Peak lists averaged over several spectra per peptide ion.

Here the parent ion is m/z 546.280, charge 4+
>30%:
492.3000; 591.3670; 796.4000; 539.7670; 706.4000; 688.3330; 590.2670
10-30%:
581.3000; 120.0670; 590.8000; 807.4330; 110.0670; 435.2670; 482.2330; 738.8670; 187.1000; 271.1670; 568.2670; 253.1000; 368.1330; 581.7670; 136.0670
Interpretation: DHDRRPSVDTPVTDVGFLR [99%]
Calculated monoisotopic mass: 2181.0927 Da
Protein match: Brain-enriched guanylate kinase-associated protein (Begain, O88881)
Residues: 259-277
Organism: Rattus norvegicus
Order not fixed by the main ion series: D1-H2, R4-V8, P11-V12, F17-R19
Annotation:
435.2670 → y3
492.3000 → y4
591.3670 → y5
706.4000 → y6
807.4330 → y7
253.1000 → b2
368.1330 → b3
482.2330 → b8^2
539.7670 → b9^2
590.2670 → b10^2
688.3330 → b12^2
738.8670 → b13^2
796.4000 → b14^2
271.1670 → y2-NH3
581.3000 → b10-H2O^2
581.7670 → b10-NH3^2

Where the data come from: Species of origin: Rattus norvegicus. Peptides were fragmented with CID.